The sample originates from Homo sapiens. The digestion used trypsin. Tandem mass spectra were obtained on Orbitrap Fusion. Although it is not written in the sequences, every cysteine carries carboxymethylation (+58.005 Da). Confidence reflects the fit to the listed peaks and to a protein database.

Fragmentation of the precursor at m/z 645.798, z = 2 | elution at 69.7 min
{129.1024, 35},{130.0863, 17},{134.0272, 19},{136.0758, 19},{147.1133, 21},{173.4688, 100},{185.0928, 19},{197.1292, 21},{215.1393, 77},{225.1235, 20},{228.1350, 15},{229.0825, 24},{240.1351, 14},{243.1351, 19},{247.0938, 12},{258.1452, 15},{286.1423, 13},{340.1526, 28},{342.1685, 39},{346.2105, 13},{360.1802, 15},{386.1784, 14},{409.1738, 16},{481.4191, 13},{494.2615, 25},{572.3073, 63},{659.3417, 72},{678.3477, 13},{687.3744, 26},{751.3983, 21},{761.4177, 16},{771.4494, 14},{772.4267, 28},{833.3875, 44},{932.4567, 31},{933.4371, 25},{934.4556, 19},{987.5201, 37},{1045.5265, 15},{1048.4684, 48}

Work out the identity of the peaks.
ion	m/z
y1	147.1133
y3	346.2105
y5	572.3073
y6	659.3417
y7	772.4267
y8	933.4371
y9	1048.4684
b2	243.1351
y1-18	129.1024
y1-17	130.0863
y2-17	258.1452
b2-18	225.1235
b3-18	340.1526
a2	215.1393
internal-SP	185.0928

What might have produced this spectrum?
EIDCLSPEAQK
Confidence in the match: confident, 99%

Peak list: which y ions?
y1, y3, y5, y6, y7, y8 and y9.